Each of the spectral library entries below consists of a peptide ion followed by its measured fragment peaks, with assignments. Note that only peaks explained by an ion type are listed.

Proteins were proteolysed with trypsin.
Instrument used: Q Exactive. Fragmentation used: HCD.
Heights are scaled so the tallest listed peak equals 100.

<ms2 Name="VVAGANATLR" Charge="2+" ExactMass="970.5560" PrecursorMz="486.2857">
<msms>
  <Peak mz="171.15" intensity="100" annotation="a2"/>
  <Peak mz="773.43" intensity="82" annotation="y8"/>
  <Peak mz="175.12" intensity="38" annotation="y1"/>
  <Peak mz="199.14" intensity="35" annotation="b2"/>
  <Peak mz="702.39" intensity="20" annotation="y7"/>
  <Peak mz="143.12" intensity="11" annotation="internal-VA-28"/>
  <Peak mz="872.50" intensity="8" annotation="y9"/>
  <Peak mz="574.33" intensity="7" annotation="y5"/>
  <Peak mz="187.14" intensity="7" annotation="internal-TL-28"/>
  <Peak mz="158.09" intensity="7" annotation="y1-17"/>
  <Peak mz="129.07" intensity="6" annotation="internal-AG"/>
  <Peak mz="171.11" intensity="6" annotation="internal-VA"/>
  <Peak mz="155.08" intensity="6" annotation="internal-AT-18"/>
  <Peak mz="645.37" intensity="6" annotation="y6"/>
  <Peak mz="197.13" intensity="5" annotation="internal-TL-18"/>
  <Peak mz="215.14" intensity="4" annotation="internal-TL"/>
  <Peak mz="242.19" intensity="4" annotation="a3"/>
  <Peak mz="200.10" intensity="4" annotation="internal-AGA"/>
  <Peak mz="173.09" intensity="4" annotation="internal-AT"/>
</msms>
</ms2>
Reliability: secure

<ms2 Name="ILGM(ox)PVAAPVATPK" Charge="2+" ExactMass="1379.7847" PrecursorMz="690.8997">
<msms>
  <Peak mz="129.10" intensity="100" annotation="y1-18"/>
  <Peak mz="284.20" intensity="27" annotation="b3"/>
  <Peak mz="130.09" intensity="20" annotation="y1-17"/>
  <Peak mz="199.18" intensity="18" annotation="a2"/>
  <Peak mz="950.57" intensity="18" annotation="y10"/>
  <Peak mz="147.11" intensity="14" annotation="y1"/>
  <Peak mz="244.16" intensity="12" annotation="y2"/>
  <Peak mz="612.38" intensity="9" annotation="y6"/>
  <Peak mz="227.18" intensity="9" annotation="b2"/>
  <Peak mz="240.13" intensity="9" annotation="internal-AAP"/>
  <Peak mz="268.17" intensity="8" annotation="internal-PVA"/>
  <Peak mz="754.45" intensity="8" annotation="y8"/>
  <Peak mz="318.15" intensity="6" annotation="internal-LGM(ox)"/>
  <Peak mz="339.20" intensity="6" annotation="internal-PVAA"/>
</msms>
</ms2>
Reliability: secure